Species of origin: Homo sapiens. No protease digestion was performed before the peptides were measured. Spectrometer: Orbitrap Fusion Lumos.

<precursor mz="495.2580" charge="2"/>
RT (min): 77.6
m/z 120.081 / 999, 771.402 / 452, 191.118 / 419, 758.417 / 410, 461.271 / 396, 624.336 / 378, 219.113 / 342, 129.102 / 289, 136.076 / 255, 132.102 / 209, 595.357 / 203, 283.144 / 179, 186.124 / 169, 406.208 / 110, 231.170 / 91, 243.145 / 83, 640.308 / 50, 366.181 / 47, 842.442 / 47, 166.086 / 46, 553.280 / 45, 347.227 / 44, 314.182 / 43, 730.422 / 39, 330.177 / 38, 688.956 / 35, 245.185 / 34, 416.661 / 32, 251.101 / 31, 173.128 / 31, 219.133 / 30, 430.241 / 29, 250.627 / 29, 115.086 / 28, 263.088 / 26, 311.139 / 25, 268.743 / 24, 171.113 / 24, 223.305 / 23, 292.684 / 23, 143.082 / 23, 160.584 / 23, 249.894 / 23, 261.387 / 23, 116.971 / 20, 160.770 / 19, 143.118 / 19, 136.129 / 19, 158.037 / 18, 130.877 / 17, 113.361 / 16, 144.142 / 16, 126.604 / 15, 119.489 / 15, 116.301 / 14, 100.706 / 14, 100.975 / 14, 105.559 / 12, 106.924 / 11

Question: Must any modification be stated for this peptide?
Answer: No, none.

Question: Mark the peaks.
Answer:
120.081,imm F
132.102,y1
136.076,imm Y
186.124,internal GK
191.118,a2
219.113,b2
219.133,y2
243.145,internal GGK
283.144,internal FY-CO
311.139,internal FY
330.177,internal GGKS
347.227,y3
366.181,b3
406.208,internal YGGK
461.271,y5
624.336,y6
771.402,y7
842.442,y8

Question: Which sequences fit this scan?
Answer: FAFYGGKSL, 99%